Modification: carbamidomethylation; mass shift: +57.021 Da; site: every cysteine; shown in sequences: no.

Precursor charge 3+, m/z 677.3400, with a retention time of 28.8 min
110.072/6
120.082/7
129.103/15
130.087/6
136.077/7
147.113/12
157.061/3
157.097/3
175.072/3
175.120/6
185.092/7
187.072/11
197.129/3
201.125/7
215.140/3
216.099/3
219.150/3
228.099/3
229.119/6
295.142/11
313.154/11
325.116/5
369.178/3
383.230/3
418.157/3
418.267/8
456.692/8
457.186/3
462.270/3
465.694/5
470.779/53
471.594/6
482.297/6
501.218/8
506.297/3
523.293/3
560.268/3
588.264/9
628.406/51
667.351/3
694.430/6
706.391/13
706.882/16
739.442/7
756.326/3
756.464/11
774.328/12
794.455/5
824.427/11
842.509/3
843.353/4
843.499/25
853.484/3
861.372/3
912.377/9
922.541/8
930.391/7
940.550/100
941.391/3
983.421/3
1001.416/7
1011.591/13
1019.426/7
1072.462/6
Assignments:
| m/z | ion |
|---|---|
| 147.11 | y1+ |
| 418.27 | y4+ |
| 628.41 | y6+ |
| 756.46 | y7+ |
| 843.50 | y8+ |
| 940.55 | y9+ |
| 470.78 | y9++ |
| 1011.59 | y10+ |
| 506.30 | y10++ |
| 175.07 | b2+ |
| 418.16 | b4+ |
| 588.26 | b6+ |
| 774.33 | b8+ |
| 1019.43 | b11+ |
| 129.10 | y1-H2O+ |
| 130.09 | y1-NH3+ |
| 201.13 | y4-NH3++ |
| 739.44 | y7-NH3+ |
| 922.54 | y9-H2O+ |
| 462.27 | y9-NH3++ |
| 157.06 | b2-H2O+ |
| 843.35 | b9-H2O+ |
| 930.39 | b10-H2O+ |
| 1001.42 | b11-H2O+ |
| 1072.46 | b12-H2O+ |
| 560.27 | a6+ |
| 157.10 | int PS-CO |
| 185.09 | int PS |
| 187.07 | int GE |
| 197.13 | int IT-H2O |
| 215.14 | int IT |
| 216.10 | int SQ |
| 295.14 | int PSQ-H2O |
| 313.15 | int PSQ |
| 383.23 | int PITA |
| 482.30 | int PITAV |
| 523.29 | int PSQPI |
Potential peptides: {"SSDQGLGESSAAPSQPITAVK": "secure, 99%"}
Modifications: none
Bonds covered: 11 of 20
Protein: YLP motif-containing protein 1 (YLPM1, P49750)
Order not fixed by the main ion series: D3-Q4, G5-L6, G7-E8, S9-A11, P16-I17, T18-V20

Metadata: Sample source (organism): Homo sapiens. Fragmented using HCD.